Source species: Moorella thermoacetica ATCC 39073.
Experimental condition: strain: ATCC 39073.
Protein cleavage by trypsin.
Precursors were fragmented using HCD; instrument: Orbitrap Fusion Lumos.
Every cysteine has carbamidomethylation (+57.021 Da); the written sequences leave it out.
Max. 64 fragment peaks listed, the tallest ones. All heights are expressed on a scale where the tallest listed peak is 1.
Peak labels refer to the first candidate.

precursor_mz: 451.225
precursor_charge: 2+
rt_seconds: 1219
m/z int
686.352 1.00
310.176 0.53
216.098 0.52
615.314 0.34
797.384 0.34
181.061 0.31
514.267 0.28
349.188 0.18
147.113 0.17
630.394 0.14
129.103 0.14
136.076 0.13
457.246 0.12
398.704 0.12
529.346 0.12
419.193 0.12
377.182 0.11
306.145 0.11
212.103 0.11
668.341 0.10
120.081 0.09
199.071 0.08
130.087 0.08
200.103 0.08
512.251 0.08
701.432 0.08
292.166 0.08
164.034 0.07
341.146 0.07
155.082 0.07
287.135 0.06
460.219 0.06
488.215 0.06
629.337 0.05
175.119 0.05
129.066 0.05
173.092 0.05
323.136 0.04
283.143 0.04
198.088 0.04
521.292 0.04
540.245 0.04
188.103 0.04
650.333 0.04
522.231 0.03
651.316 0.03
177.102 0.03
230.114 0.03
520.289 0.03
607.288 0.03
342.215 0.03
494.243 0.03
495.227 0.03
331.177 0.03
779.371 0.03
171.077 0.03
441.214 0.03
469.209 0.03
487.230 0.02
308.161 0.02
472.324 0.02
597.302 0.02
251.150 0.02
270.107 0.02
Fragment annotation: 147.11 (y1 +K) | 310.18 (y2 +Y) | 457.25 (y3 +F) | 514.27 (y4 +G) | 615.31 (y5 +T) | 308.16 (y5++) | 686.35 (y6 +A) | 216.10 (b2 +SQ) | 287.14 (b3 +A) | 129.10 (y1-H2O) | 130.09 (y1-NH3) | 292.17 (y2-H2O) | 597.30 (y5-H2O) | 668.34 (y6-H2O) | 797.38 (y7-NH3) | 398.70 (y7-H2O++) | 198.09 (b2-H2O) | 199.07 (b2-NH3) | 270.11 (b3-NH3) | 188.10 (a2) | 155.08 (AT-H2O internal) | 173.09 (AT internal) | 212.10 (ATG-H2O internal) | 230.11 (ATG internal) | 306.15 (TGF internal) | 377.18 (ATGF internal) | 469.21 (TGFY internal) | 120.08 (imm(F)) | 136.08 (imm(Y))
Likeliest peptide: SQATGFYK
Match confidence: 99%
Calculated mass: 900.4341 Da
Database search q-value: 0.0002
Neutral mass: 900.435 Da
Residues whose order the peaks leave open: S1-Q2
Probably co-isolated: AGAATGAIIR (2+, m/z 450.77): 129.07 (b2) | 175.12 (y1) | 200.10 (b3) | 472.32 (y4) | 529.35 (y5) | 630.39 (y6) | 701.43 (y7)